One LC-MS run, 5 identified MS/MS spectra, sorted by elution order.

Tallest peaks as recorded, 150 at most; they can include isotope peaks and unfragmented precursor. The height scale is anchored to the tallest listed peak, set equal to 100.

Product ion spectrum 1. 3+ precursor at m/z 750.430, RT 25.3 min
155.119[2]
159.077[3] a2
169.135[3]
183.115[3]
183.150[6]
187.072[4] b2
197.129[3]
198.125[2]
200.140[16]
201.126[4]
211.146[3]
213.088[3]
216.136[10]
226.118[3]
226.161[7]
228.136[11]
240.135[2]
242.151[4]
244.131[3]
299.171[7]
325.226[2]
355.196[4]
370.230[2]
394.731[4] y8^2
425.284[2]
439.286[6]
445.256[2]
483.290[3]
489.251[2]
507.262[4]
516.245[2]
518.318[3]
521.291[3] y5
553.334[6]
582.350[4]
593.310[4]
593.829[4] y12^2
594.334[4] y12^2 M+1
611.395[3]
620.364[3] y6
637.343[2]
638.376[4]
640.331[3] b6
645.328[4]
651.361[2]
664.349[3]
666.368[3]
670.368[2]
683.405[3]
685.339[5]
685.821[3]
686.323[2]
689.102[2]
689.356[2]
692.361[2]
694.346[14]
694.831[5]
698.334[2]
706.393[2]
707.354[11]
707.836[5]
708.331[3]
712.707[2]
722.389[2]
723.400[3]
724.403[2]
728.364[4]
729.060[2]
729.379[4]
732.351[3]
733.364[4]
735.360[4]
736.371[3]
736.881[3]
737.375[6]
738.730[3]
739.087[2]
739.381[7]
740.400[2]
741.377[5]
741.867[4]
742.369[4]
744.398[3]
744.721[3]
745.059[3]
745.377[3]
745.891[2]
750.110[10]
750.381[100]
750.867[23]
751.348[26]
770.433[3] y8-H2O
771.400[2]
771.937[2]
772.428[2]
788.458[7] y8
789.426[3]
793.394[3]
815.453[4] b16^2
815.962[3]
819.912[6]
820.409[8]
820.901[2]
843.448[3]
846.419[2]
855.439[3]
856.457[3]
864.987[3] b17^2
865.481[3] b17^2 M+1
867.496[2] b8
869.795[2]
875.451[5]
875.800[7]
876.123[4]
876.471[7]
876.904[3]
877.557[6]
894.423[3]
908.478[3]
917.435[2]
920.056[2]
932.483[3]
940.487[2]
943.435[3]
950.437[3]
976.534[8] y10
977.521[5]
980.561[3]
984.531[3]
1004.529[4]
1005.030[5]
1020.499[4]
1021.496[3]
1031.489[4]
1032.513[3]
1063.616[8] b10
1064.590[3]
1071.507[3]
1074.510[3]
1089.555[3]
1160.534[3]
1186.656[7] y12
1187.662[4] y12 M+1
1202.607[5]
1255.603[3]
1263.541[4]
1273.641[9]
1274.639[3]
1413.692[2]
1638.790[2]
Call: GEPKEVVKPVPITSPAVSKVTS
Certainty: fairly confident, 90%
Explained intensity: 11%

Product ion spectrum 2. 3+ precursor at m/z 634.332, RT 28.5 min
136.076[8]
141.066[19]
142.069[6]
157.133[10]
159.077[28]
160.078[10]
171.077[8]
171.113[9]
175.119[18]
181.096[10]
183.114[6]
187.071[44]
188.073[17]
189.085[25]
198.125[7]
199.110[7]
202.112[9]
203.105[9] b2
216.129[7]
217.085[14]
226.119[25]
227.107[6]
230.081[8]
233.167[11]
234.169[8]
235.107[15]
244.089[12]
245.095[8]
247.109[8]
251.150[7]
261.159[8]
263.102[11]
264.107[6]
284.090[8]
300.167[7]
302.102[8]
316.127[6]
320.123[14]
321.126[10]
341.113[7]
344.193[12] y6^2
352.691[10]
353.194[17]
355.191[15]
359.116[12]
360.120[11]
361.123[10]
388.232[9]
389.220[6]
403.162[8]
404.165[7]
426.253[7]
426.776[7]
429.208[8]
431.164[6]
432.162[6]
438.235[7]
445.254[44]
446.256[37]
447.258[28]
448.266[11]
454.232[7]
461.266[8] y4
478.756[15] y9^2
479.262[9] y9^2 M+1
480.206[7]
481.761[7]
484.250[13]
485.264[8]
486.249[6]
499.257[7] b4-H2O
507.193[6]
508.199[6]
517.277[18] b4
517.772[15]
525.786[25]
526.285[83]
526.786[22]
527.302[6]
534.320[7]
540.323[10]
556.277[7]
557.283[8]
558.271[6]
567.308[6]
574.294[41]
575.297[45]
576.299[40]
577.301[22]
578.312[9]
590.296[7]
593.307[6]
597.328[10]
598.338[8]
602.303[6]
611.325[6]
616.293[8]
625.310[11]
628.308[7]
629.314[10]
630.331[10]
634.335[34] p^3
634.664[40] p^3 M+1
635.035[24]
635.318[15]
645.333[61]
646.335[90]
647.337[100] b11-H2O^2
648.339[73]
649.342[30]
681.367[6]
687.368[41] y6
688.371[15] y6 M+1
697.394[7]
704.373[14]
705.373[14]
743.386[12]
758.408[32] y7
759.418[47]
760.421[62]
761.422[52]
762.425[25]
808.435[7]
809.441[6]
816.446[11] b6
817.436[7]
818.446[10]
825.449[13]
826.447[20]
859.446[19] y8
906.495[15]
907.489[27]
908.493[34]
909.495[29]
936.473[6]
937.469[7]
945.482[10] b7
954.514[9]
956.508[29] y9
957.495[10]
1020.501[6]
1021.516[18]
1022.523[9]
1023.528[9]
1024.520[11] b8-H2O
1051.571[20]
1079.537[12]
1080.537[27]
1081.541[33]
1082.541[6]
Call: TTKWLWEPTAPEKGKE
Certainty: confident, 99%
Explained intensity: 17%

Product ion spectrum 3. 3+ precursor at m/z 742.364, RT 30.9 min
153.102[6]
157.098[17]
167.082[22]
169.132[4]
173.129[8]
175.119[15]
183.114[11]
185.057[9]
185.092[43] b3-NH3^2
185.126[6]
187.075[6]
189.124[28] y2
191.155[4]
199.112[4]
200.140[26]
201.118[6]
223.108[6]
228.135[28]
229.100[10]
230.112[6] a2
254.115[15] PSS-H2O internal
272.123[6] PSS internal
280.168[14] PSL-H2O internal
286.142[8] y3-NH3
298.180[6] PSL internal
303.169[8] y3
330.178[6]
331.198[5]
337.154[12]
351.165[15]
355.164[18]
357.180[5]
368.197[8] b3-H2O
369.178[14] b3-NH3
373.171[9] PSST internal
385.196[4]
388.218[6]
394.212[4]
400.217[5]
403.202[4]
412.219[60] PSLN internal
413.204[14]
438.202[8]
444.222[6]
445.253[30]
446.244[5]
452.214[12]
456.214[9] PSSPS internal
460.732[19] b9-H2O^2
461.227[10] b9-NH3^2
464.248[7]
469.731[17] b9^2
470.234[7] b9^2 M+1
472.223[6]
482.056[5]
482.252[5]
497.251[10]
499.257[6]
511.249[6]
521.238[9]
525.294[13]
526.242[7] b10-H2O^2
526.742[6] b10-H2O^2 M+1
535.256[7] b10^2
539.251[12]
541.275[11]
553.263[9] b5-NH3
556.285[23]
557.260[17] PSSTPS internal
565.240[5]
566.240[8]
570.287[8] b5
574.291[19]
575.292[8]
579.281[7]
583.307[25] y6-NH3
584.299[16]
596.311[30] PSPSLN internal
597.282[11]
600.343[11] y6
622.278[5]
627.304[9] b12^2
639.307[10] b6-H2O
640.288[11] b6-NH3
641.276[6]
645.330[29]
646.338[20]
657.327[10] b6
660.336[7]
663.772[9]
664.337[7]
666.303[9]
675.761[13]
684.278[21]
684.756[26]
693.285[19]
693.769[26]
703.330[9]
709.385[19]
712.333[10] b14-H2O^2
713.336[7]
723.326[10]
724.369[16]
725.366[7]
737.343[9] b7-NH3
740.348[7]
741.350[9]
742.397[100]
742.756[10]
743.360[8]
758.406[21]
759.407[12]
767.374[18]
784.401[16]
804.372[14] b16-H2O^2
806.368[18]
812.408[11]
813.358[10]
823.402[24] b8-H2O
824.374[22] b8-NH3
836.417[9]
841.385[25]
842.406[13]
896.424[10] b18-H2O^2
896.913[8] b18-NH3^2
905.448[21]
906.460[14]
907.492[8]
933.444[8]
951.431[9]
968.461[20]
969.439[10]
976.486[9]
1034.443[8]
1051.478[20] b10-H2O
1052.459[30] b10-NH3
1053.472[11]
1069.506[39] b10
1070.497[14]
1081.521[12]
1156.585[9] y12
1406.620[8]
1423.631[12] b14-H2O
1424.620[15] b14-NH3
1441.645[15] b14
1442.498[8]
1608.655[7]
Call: QEKPSSPSPMPSSTPSPSLNLG
Certainty: fairly confident, 90%
Explained intensity: 35%

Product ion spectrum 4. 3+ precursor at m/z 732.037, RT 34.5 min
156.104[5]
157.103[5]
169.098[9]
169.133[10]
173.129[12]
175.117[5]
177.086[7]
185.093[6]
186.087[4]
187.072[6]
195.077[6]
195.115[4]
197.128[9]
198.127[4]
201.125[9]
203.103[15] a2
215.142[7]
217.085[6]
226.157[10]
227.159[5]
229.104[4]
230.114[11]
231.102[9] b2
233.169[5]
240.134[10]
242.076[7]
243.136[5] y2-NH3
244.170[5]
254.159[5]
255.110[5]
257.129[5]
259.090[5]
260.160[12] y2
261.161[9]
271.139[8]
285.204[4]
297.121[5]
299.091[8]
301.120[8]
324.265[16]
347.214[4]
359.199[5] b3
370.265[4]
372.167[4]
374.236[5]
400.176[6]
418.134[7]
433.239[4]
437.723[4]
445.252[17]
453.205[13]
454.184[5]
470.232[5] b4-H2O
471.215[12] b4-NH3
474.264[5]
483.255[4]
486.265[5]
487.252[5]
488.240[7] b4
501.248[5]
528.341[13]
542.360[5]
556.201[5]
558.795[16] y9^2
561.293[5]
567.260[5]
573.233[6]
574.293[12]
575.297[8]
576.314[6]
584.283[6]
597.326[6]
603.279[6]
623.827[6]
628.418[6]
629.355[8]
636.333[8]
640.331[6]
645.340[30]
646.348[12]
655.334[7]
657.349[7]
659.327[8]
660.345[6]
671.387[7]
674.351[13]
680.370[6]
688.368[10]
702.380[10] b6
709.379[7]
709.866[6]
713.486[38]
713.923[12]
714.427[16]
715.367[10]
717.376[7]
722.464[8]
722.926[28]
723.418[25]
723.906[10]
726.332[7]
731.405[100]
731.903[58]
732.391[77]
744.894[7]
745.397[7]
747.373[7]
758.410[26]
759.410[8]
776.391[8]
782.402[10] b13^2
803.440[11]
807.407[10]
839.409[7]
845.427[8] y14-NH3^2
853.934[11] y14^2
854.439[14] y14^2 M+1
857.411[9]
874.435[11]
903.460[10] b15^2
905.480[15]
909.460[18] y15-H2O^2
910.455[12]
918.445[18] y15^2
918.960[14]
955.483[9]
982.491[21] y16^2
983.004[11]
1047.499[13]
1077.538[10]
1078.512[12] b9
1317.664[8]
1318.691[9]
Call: TEKETLFNDSRNKIEELQ
Certainty: fairly confident, 90%
Explained intensity: 16%

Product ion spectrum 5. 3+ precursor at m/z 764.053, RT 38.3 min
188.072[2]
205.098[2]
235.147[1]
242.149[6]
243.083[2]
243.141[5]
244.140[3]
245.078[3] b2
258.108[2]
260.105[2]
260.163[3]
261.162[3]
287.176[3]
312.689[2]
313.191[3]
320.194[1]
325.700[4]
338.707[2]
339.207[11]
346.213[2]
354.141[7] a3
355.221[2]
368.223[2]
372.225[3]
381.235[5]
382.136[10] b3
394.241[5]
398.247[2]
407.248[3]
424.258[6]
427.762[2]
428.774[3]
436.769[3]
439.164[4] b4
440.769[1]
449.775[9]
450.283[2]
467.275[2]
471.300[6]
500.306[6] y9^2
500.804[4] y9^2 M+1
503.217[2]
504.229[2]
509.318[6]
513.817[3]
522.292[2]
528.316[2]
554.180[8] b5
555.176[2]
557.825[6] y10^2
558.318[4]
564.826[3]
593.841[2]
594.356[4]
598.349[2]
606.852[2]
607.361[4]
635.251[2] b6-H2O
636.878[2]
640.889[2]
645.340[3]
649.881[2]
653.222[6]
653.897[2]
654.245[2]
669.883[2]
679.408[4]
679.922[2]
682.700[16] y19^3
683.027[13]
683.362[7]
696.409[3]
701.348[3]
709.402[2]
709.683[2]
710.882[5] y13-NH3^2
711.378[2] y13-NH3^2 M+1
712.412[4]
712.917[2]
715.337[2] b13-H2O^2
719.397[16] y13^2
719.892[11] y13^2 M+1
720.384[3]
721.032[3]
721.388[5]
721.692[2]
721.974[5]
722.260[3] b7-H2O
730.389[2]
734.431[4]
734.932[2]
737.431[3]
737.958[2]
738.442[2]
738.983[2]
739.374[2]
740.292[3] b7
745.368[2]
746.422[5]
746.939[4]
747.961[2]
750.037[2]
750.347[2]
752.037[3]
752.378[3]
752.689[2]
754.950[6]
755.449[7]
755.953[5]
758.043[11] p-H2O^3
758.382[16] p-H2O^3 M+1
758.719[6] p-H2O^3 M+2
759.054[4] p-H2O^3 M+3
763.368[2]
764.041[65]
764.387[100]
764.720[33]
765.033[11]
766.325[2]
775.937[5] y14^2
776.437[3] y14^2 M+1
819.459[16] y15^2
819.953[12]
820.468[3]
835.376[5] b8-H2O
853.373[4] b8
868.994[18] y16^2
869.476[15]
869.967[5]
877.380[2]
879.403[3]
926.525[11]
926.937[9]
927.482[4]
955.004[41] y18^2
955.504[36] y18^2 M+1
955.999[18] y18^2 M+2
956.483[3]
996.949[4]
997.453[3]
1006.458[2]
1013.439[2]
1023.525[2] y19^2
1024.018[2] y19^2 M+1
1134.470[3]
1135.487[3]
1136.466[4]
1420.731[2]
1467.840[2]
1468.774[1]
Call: [Acetyl]-SDHGDVSLPPEDRVRALSQLG
Certainty: fairly confident, 90%
Explained intensity: 33%

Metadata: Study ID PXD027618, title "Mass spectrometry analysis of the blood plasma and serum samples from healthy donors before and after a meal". The sample comes from Homo sapiens. Sample details: material: blood serum; clinical group: healthy; extract: endogenous peptides (below 10 kDa ultrafiltrate, C18 desalted). The peptides under study were measured in the absence of a protease digestion step. Tandem mass spectra were obtained on Q Exactive HF.